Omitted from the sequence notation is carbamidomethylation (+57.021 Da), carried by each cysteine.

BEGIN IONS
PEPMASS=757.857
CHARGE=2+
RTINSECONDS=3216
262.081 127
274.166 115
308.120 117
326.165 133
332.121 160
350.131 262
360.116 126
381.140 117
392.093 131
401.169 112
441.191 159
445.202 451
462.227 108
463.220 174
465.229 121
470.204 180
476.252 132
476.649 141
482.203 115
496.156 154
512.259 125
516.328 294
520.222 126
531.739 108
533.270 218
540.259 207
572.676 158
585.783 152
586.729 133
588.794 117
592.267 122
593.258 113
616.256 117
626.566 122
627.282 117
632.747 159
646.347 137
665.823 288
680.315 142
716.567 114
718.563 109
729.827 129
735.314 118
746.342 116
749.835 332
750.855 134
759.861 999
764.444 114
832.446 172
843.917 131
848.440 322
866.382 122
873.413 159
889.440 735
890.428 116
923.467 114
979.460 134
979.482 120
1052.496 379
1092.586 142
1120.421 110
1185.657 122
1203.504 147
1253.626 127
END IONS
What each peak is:
b3-H2O: 332.121
b3: 350.131
b4-H2O: 445.202
b4: 463.220
y4: 476.252
y5: 533.270
y6: 646.347
y9: 889.440
y10: 1052.496
Peptide call: DFSIYGGELGPTMK 0.90
Modifications: none | Chemical formula: C68H103N15O22S | Share of listed intensity explained: 23% | Residues whose order the peaks leave open: D1-S3, G6-E8, P11-K14

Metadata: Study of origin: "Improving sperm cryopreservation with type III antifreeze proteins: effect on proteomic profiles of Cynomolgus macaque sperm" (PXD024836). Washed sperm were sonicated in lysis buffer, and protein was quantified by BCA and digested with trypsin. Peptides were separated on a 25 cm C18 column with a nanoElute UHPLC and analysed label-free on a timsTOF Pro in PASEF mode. Sample conditions: organism: Macaca fascicularis; material: sperm. Digestion: trypsin. Mass spectrometer: timsTOF Pro.